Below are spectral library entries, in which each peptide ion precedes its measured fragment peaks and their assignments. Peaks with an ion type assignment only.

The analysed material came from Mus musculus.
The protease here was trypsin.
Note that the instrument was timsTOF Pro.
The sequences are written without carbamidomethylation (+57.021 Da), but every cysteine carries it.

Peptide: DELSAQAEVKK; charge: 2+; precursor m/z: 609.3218
217.084 37 a2
245.078 88 b2
358.162 102 b3
374.277 38 y3
427.183 41 b4-H2O
445.193 42 b4
503.318 74 y4
543.301 59 y10-NH3++
574.352 179 y5
644.282 47 b6
684.404 41 y6-H2O
685.389 82 y6-NH3
702.416 280 y6
773.452 435 y7
843.452 46 y8-NH3
860.482 999 y8
973.567 687 y9
Est. probability: 0.99

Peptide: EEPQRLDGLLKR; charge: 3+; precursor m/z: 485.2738
293.706 10 y5++
416.298 47 y3
586.403 51 y5
589.359 13 y10-H2O++
610.331 36 internal PQRLD
622.295 14 b5-H2O
701.428 33 y6
814.506 12 y7
850.403 16 b7-H2O
907.425 20 b8-H2O
970.616 42 y8
1081.636 24 y9-NH3
1178.704 78 y10-NH3
1195.726 999 y10
1306.760 22 y11-H2O
1324.774 48 y11
1453.812 23 precursor
Est. probability: 0.99

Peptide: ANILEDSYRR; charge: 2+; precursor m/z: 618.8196
581.317 24 y4
679.318 21 y5-NH3
696.340 14 y5
808.361 43 y6-NH3
825.386 24 y6
921.442 33 y7-NH3
938.468 27 y7
1034.521 11 y8-NH3
1051.554 22 y8
1165.602 19 y9
1236.635 999 precursor
Est. probability: 0.99